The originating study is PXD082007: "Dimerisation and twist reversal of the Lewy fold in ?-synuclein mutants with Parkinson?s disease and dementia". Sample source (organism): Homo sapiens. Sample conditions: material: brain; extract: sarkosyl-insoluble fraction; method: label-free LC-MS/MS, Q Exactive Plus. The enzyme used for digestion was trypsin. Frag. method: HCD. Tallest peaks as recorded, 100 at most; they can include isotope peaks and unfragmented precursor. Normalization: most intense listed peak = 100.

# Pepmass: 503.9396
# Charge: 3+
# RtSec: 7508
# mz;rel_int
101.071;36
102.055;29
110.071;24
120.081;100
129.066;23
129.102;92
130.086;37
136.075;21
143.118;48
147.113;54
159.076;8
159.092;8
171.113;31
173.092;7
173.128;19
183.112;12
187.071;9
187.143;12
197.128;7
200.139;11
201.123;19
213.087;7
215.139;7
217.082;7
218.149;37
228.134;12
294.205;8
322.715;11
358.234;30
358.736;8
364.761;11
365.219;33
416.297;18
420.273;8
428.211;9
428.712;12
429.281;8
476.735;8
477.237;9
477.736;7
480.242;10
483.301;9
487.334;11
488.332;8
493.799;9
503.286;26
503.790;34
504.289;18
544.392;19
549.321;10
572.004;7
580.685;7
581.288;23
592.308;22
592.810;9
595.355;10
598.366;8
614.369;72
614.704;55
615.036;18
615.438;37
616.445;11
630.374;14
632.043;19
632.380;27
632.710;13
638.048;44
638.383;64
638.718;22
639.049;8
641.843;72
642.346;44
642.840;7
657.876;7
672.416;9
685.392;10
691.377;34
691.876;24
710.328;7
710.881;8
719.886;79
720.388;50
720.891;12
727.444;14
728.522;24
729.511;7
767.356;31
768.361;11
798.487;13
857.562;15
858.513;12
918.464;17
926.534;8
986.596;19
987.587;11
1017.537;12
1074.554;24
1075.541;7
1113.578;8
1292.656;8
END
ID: AGVVRFLGETDFAK - near certain, 99%
Modified residues: none; Calculated monoisotopic mass: 1508.7987 Da; Share of listed intensity explained: 46%; Bonds covered: 13 of 13; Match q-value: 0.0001; Species: Homo sapiens; Precursor neutral mass: 1508.797 Da
Annotated peaks: 120.081: imm. F, 129.102: y1-H2O+, 719.886: y13++, 641.843: y11++, 147.113: y1+, 720.388: y13++ isotope, 642.346: y11++ isotope, 130.086: y1-NH3+, 218.149: y2+, 101.071: a2+, 691.377: y12++, 365.219: y3+, 767.356: y7+, 102.055: imm. E, 691.876: y12++ isotope, 129.066: b2+, 581.288: y5+, 592.308: y10++, 201.123: y2-NH3+, 630.374: b6+, 228.134: b3+, 720.891: y13++ 2nd isotope, 183.112: y3++, 200.139: a3+, 768.361: y7+ isotope, 480.242: y4+, 592.810: y10++ isotope, 483.301: b5+, 710.881: y13-H2O++, 1292.656: b12+, 710.328: y6+